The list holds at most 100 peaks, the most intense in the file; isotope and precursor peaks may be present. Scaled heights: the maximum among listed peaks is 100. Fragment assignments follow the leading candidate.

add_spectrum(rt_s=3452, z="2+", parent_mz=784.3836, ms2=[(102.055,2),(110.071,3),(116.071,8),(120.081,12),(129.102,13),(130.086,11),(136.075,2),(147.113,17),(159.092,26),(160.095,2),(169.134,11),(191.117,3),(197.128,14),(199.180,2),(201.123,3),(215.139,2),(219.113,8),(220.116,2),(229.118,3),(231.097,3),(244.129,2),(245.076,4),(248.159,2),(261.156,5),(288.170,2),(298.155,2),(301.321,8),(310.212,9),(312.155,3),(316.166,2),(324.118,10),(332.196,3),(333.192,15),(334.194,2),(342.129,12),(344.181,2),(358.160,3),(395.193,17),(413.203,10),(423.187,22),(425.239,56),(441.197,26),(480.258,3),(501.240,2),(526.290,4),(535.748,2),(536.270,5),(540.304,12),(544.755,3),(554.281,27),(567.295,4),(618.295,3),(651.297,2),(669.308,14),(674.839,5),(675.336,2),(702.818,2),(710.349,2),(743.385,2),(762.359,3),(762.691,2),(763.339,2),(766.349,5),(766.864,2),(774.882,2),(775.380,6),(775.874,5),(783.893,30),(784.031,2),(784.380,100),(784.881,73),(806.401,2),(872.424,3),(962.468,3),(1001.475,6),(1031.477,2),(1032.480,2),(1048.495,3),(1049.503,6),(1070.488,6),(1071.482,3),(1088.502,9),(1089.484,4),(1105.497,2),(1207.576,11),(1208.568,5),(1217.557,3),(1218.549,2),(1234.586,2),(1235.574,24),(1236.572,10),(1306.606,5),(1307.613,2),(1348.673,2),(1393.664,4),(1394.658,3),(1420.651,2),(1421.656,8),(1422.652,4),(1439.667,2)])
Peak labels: p^2 at 784.380; p^2 isotope at 784.881; immonium W at 159.092; b10 at 1235.574; y1 at 147.113; y2 at 333.192; y1-H2O at 129.102; immonium F at 120.081; a10 at 1207.576; y1-NH3 at 130.086; b10 isotope at 1236.572; b9 at 1088.502; b11 at 1421.656; b8 at 1001.475; p-H2O^2 at 775.380; b9-H2O at 1070.488; b11 isotope at 1422.652; a11 at 1393.664; y4 at 567.295; b10^2 at 618.295; b10-H2O at 1217.557; b9^2 at 544.755; b7 at 872.424; a11 isotope at 1394.658; y3 at 480.258; b9-H2O isotope at 1071.482; b10-H2O isotope at 1218.549; y2-NH3 at 316.166; a2 at 199.180; b11-NH3^2 at 702.818; immonium W isotope at 160.095; y2 isotope at 334.194; b9-H2O^2 at 535.748; b8^2 at 501.240; immonium E at 102.055; b6 at 743.385
Hits:
- IIRECQEESFWK (near certain, 99%)
Formula: C70H106N18O21S
Bonds covered: 6 of 11
Source protein: OCIA domain-containing protein 2 (Ociad2, Q9D8W7)
Location: 42-53
Protein's organism: Mus musculus
Order taken from the database: I1-Q6

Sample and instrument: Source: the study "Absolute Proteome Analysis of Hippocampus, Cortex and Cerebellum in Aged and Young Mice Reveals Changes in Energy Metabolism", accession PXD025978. Organism(s): Mus musculus. Brain regions lysed in SDS; MED FASP digestion with LysC then trypsin without cysteine alkylation; LC-MS/MS on Q Exactive HF; MaxQuant analysis with total protein approach quantification. Experimental condition: strain: C57BL/10J; extract: SDS lysate, MED FASP LysC and trypsin digest. The protease here was trypsin. The peptide ions were fragmented by HCD; the mass spectrometer was Q Exactive HF.